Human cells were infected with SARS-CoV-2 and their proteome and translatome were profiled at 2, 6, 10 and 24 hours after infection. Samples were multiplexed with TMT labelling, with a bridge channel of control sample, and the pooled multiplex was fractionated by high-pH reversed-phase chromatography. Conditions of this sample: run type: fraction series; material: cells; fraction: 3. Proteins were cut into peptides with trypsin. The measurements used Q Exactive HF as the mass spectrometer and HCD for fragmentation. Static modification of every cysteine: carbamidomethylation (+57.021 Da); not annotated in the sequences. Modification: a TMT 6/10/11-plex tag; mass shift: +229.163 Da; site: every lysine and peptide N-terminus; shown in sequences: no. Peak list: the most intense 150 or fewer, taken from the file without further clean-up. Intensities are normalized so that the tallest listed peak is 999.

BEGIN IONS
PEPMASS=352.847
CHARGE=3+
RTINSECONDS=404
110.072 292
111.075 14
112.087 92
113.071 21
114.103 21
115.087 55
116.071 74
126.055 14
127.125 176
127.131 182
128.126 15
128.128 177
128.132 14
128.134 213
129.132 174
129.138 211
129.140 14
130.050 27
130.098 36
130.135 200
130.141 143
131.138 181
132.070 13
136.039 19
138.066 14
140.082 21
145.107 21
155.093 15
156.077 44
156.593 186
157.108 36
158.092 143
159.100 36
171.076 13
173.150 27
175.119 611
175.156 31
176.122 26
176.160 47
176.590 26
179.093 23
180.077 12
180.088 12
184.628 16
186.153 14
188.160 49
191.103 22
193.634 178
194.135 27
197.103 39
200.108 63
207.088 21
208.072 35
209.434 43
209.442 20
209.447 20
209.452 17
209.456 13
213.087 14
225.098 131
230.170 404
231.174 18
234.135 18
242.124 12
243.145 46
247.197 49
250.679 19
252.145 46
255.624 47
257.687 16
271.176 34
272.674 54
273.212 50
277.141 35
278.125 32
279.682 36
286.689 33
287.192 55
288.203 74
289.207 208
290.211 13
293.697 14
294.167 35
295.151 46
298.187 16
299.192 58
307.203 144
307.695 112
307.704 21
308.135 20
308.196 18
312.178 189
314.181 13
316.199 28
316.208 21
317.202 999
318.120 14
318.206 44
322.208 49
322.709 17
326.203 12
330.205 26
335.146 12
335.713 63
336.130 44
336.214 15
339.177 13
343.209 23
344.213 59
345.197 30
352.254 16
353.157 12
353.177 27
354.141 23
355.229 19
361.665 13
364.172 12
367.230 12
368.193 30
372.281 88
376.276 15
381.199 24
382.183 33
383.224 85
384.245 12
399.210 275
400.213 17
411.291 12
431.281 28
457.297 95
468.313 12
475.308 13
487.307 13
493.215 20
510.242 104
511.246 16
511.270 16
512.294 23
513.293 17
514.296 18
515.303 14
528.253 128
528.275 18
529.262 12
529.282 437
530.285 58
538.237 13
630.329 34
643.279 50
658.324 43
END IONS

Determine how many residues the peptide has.
Number of residues: 7.

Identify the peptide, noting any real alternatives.
SPDESHR
How sure: 0.99

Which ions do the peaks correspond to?
110.072 (immonium H), 111.075 (immonium H iso1), 112.087 (immonium R-NH3), 127.125 (tag reporter), 127.131 (tag reporter), 128.126 (tag reporter), 128.128 (tag reporter), 128.132 (tag reporter), 128.134 (tag reporter), 129.132 (tag reporter), 129.138 (tag reporter), 129.140 (tag reporter), 130.135 (tag reporter), 130.141 (tag reporter), 131.138 (tag reporter), 156.593 (y2++), 157.108 (y1-H2O+), 158.092 (y1-NH3+), 175.119 (y1+), 176.122 (y1+ iso1), 191.103 (y3-H2O++), 197.103 (int(SH-CO)), 200.108 (y3++), 207.088 (int(SH-H2O)), 213.087 (int(PD)), 225.098 (int(SH)), 230.170 (tag ion), 231.174 (tag ion iso1), 255.624 (y4-H2O++), 289.207 (a1+), 290.211 (a1+ iso1), 294.167 (y2-H2O+), 295.151 (y2-NH3+), 312.178 (y2+), 317.202 (b1+), 318.206 (b1+ iso1), 336.130 (int(ESH-H2O)), 354.141 (int(ESH)), 361.665 (y6-H2O++), 381.199 (y3-H2O+), 382.183 (y3-NH3+), 399.210 (y3+), 400.213 (y3+ iso1), 510.242 (y4-H2O+), 511.246 (y4-H2O+ iso1), 511.270 (b3-H2O+), 528.253 (y4+), 529.282 (b3+), 530.285 (b3+ iso1), 630.329 (a4+), 643.279 (y5+), 658.324 (b4+)

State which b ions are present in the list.
b1, b3 and b4.